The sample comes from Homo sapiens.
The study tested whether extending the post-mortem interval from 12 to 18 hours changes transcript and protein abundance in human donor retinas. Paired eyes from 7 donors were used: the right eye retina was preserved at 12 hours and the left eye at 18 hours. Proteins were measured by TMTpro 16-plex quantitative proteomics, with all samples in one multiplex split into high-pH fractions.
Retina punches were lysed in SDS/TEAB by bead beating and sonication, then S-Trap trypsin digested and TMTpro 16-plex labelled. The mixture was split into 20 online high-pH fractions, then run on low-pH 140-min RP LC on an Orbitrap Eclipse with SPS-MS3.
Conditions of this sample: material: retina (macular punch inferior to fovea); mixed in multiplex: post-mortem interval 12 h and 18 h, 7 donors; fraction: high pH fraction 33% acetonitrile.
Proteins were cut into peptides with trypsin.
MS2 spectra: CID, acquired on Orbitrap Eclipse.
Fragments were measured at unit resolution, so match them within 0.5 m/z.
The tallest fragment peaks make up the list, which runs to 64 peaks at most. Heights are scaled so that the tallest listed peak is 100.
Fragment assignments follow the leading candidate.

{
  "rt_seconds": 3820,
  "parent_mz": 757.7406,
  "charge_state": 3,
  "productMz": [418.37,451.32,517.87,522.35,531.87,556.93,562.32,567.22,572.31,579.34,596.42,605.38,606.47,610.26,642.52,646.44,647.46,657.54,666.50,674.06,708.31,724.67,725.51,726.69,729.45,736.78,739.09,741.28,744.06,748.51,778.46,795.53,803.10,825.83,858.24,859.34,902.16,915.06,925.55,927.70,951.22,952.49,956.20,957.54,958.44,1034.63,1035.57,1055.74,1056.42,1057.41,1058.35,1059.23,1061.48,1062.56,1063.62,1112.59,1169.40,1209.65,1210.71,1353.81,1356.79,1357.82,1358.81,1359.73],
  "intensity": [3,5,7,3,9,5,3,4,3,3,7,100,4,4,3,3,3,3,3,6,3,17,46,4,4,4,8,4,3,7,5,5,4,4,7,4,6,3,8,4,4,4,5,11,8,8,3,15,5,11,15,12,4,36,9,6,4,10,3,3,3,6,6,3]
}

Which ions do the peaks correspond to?
451.32 y1 +K(tmtpro) | 579.34 y2 +Q | 795.53 y4 +SE | 1112.59 y7 +PGY | 556.93 y7++ | 1209.65 y8 +P | 605.38 y8++ | 418.37 b1 +(tmtpro)-L | 925.55 b5 | 1062.56 b6 +H | 531.87 b6++ | 657.54 b9++ +PPG | 562.32 y2-NH3 | 1034.63 a6 | 1063.62 b6 isotope | 1210.71 y8 isotope

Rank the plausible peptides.
(tmtpro)-LSLC(cam)FHPPGYSEQK(tmtpro)
Confidence: secure

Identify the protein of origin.
Guanine nucleotide-binding protein-like 1 (GNL1, P36915), residues 514 to 527.